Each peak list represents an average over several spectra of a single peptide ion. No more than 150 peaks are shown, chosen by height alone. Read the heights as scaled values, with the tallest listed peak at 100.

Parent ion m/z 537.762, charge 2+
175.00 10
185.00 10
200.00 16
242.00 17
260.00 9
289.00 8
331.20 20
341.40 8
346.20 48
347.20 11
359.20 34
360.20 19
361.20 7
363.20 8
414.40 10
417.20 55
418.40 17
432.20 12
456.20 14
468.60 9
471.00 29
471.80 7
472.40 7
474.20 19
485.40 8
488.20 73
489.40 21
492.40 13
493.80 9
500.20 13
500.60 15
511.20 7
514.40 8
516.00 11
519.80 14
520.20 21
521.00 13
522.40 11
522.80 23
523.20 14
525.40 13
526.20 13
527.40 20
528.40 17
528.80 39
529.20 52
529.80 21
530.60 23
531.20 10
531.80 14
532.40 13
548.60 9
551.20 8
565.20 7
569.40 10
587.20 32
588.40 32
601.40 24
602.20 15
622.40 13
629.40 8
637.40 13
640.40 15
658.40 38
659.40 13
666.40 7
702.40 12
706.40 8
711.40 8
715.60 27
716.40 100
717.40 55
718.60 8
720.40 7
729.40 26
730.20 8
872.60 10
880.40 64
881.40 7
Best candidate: DSGVDIAAGNR, confident
Modifications: none
Chemical formula: C42H71N15O18
Calculated monoisotopic mass: 1073.5102 Da
Order not shown by the fragments: D1-S2, G9-R11
Ions assigned:
ion	m/z
a2 or y1	175.00
b2-H2O	185.00
b3-H2O	242.00
b3	260.00
a4	331.20
y3	346.20
b4	359.20
y4	417.20
y4 M+1	418.40
b5-H2O	456.20
b5	474.20
y5	488.20
y5 M+1	489.40
precursor-H2O^2	529.20
b6	587.20
y6	601.40
b7-H2O	640.40
b7	658.40
b7 M+1	659.40
b8-H2O	711.40
y7	716.40
y7 M+1	717.40
b8	729.40
y9	872.60

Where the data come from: The sample originates from Danio rerio. Peptide fragmentation: CID. Fragment tolerance: 0.5 m/z.